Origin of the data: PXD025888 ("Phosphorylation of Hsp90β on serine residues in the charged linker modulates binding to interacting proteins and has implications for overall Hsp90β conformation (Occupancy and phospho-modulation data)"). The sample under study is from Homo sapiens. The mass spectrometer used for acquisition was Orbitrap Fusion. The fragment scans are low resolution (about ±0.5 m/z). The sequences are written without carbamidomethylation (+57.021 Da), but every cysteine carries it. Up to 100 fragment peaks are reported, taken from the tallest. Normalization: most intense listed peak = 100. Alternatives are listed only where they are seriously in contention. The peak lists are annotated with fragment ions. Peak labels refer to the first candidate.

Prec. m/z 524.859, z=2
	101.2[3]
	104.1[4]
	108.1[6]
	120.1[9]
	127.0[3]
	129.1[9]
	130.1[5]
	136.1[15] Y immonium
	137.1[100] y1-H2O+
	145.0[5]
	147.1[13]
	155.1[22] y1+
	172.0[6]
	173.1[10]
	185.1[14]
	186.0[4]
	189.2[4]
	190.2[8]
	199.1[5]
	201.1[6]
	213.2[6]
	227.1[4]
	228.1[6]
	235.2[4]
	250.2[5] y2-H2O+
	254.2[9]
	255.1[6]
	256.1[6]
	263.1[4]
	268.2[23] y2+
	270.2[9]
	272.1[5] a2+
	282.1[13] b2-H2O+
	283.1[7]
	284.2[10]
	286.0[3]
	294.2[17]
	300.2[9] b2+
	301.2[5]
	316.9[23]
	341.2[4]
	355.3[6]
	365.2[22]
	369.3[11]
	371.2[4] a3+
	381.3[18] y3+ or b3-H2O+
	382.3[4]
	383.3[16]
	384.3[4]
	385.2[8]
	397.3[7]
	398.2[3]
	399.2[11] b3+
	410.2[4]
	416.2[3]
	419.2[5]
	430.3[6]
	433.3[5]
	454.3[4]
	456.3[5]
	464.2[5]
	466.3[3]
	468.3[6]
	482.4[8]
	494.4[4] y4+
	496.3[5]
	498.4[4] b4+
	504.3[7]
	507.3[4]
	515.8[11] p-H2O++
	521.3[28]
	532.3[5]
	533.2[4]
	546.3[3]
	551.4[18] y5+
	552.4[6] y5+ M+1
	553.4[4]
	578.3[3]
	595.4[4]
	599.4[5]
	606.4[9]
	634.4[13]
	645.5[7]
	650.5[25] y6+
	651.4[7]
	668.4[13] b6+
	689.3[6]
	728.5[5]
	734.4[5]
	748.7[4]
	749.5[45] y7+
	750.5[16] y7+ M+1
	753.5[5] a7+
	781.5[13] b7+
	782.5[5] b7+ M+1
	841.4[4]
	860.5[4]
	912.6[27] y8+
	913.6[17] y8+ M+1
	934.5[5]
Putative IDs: {"K[Label:13C(6)15N(2)]YVVGLIIK[Label:13C(6)15N(2)]": "secure, 99%"}
Chemical formula: C39[13C]12H89N7[15N]4O11; Matched intensity: 46%; Bonds covered: 8 of 8; Taxon: Homo sapiens; Order not shown by the fragments: none